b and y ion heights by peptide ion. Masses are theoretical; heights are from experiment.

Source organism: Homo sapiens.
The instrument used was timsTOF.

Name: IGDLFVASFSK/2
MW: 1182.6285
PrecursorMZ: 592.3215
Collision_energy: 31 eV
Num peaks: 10
286.140 999 b3
381.213 297 y3
399.224 603 b4
468.245 471 y4
539.282 619 y5
546.292 561 b5
638.351 512 y6
785.419 314 y7
1013.530 619 y9
1070.552 586 y10

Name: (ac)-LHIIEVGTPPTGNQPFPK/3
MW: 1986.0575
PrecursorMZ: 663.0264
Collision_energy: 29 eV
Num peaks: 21
244.166 203 y2
293.161 151 b2
406.245 162 b3
444.732 278 y8++
453.258 278 b8++
493.259 164 y9++
519.329 160 b4
541.785 999 y10++
592.309 361 y11++
648.372 207 b5
670.354 216 y13++
686.367 155 b13++
730.388 95 y6
747.440 276 b6
750.396 257 b14++
787.410 68 y7
804.461 100 b7
888.457 317 y8
905.509 182 b8
985.510 176 y9
1082.563 243 y10

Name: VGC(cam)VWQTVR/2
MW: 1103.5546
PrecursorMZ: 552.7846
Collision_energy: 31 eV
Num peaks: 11
274.187 132 y2
317.128 130 b3
375.235 208 y3
416.196 158 b4
503.294 471 y4
602.276 67 b5
689.373 999 y5
730.334 60 b6
788.441 435 y6
948.472 140 y7
1005.493 97 y8

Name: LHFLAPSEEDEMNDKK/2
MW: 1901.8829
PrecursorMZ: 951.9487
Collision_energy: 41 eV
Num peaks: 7
398.219 921 b3
511.303 753 b4
582.340 714 b5
879.388 739 y7
1321.558 597 y11
1392.595 765 y12
1399.620 999 b12

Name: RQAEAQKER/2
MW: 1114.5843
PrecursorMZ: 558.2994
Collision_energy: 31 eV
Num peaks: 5
304.162 561 y2
485.247 999 b4
684.342 907 b6
831.432 415 y7
941.480 476 b8

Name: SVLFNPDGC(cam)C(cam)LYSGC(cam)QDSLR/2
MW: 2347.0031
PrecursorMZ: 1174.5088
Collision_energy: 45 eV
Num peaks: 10
300.192 629 b3
375.235 999 y3
561.303 577 b5
618.321 508 y5
778.351 586 y6
835.373 482 y7
922.405 534 y8
1358.583 250 y11
1426.613 284 b12
1575.635 336 y13

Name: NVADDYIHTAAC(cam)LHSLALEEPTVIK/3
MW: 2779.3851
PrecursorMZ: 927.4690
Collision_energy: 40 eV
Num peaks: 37
214.119 594 b2
260.197 391 y2
285.156 912 b3
400.183 369 b4
460.313 673 y4
515.210 999 b5
557.366 275 y5
666.288 775 b12++
668.877 608 y12++
678.273 427 b6
686.408 348 y6
791.357 782 b7
791.359 999 b14++
805.435 666 y14++
815.451 427 y7
834.875 456 b15++
926.936 782 b17++
926.995 876 y17++
928.416 558 b8
928.535 680 y8
995.525 558 y18++
999.572 210 y9
1029.464 275 b9
1052.067 500 y19++
1100.501 449 b10
1112.656 558 y10
1133.599 673 y20++
1171.538 608 b11
1191.112 340 y21++
1199.688 319 y11
1211.571 615 b22++
1248.626 528 y22++
1261.105 565 b23++
1284.144 521 y23++
1333.678 449 y24++
1336.747 470 y12
1444.653 268 b13

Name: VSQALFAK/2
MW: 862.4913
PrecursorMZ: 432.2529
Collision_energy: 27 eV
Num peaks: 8
218.150 214 y2
365.218 549 y3
386.203 124 b4
478.302 222 y4
549.340 999 y5
677.398 414 y6
717.393 200 b7
764.430 988 y7

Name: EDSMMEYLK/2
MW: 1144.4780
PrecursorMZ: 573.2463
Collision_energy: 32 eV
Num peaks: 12
245.077 303 b2
260.197 500 y2
332.109 182 b3
423.260 462 y3
463.149 527 b4
552.303 630 y4
594.190 285 b5
683.343 976 y5
723.232 275 b6
814.384 215 y6
901.416 999 y7
1016.443 373 y8

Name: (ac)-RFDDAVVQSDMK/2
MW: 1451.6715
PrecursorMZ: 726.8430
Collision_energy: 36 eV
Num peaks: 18
278.153 334 y2
346.187 207 b2
393.180 211 y3
461.214 458 b3
480.212 748 y4
576.241 999 b4
608.271 418 y5
647.278 286 b5
707.339 607 y6
746.347 744 b6
806.408 431 y7
845.415 718 b7
877.445 312 y8
973.474 330 b8
992.472 330 y9
1060.506 132 b9
1175.533 255 b10
1306.573 273 b11

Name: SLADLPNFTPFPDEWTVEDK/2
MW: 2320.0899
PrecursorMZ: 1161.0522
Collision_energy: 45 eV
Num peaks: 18
262.140 288 y2
387.187 373 b4
391.182 400 y3
490.251 504 y4
500.271 999 b5
591.298 246 y5
711.367 164 b7
777.378 242 y6
858.436 157 b8
906.420 154 y7
959.483 495 b9
1118.500 213 y9
1203.604 252 b11
1265.568 203 y10
1362.621 170 y11
1415.684 118 b13
1463.669 111 y12
1610.737 79 y13